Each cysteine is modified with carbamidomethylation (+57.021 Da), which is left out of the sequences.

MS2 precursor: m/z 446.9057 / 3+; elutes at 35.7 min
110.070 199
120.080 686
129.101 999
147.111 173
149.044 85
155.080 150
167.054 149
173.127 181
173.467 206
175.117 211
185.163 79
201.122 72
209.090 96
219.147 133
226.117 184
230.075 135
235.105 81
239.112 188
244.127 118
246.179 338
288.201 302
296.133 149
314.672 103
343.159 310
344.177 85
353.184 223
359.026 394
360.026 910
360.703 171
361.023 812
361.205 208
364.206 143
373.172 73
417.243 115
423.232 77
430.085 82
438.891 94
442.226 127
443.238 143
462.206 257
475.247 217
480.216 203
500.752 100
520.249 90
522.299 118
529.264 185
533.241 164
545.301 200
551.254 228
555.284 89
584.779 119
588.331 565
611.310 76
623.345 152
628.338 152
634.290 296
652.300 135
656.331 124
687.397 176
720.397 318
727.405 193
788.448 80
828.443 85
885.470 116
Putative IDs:
1) HTGPSATVLNDVK (confidence 99%)
Modifications: none; Formula: C57H95N17O20; Calculated mass: 1337.6939 Da; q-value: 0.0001; Species: Labeo rohita; Order not fixed by the main ion series: H1-T2, P4-S5
Marked peaks:
- H immonium, 110.070
- y1-18, 129.101
- y1, 147.111
- b2, 239.112
- y2, 246.179
- b3, 296.133
- int(LND), 343.159
- y3-17, 344.177
- y3, 361.205
- int(VLND), 442.226
- b5-18, 462.206
- y4, 475.247
- b5, 480.216
- b6-18, 533.241
- b6, 551.254
- y5, 588.331
- b7-18, 634.290
- b7, 652.300
- y6, 687.397
- y7, 788.448

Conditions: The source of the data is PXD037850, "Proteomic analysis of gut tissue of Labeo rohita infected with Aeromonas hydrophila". The sample under study is from Labeo rohita. Sample details: material: intestine tissue; treatment: vehicle (PBS injection); time: 48 hours post infection. For digestion, trypsin was used. Mass spectrometer Orbitrap Fusion, fragmentation HCD.